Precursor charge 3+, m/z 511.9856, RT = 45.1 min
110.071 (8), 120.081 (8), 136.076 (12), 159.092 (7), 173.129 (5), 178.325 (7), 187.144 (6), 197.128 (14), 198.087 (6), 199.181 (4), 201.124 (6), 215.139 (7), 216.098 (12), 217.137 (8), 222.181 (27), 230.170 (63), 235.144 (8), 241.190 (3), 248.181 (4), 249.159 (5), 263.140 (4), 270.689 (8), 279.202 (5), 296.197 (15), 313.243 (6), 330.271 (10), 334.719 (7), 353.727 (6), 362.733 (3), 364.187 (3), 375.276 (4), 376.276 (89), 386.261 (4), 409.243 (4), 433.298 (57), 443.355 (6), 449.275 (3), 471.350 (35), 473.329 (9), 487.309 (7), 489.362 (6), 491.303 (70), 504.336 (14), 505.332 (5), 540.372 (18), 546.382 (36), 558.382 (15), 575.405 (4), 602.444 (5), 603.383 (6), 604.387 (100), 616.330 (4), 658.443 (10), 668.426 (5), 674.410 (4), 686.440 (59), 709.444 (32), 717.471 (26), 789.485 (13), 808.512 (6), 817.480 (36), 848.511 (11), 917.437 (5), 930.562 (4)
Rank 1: K(+229.16)LSQMILDK(+229.16)
Certainty: almost certain
PTMs: a TMT 6/10/11-plex tag on K1 and a TMT 6/10/11-plex tag on K9; Elemental formula: C63[13C]8H126N14[15N]2O18S; Calculated monoisotopic mass: 1532.9366 Da; Error: -1.0 ppm; Matched intensity: 62%; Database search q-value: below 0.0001; Protein match: 26S proteasome non-ATPase regulatory subunit 11 (PSMD11, O00231); Residues: 364-372; Protein's organism: Homo sapiens; Order not shown by the fragments: K1-L2
Assignments: 376.276 y1 +K(+229.16) | 491.303 y2 +D | 604.387 y3 +L | 717.471 y4 +I | 848.511 y5 +M | 471.350 b2 +K(+229.16)L | 558.382 b3 +S | 686.440 b4 +Q | 817.480 b5 +M | 409.243 b5²⁺ | 930.562 b6 +I | 540.372 b3-H2O | 270.689 b3-H2O²⁺ | 668.426 b4-H2O | 334.719 b4-H2O²⁺ | 330.271 a1 | 443.355 a2 | 658.443 a4 | 789.485 a5 | 173.129 int. LS-CO | 198.087 int. SQ-H2O | 201.124 int. LS | 216.098 int. SQ | 230.170 cleaved tag

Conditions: Sampled organism(s): Homo sapiens. Sample conditions: material: cultured cells. The proteins had been digested by trypsin. Spectra from Orbitrap Fusion Lumos, fragmentation method HCD.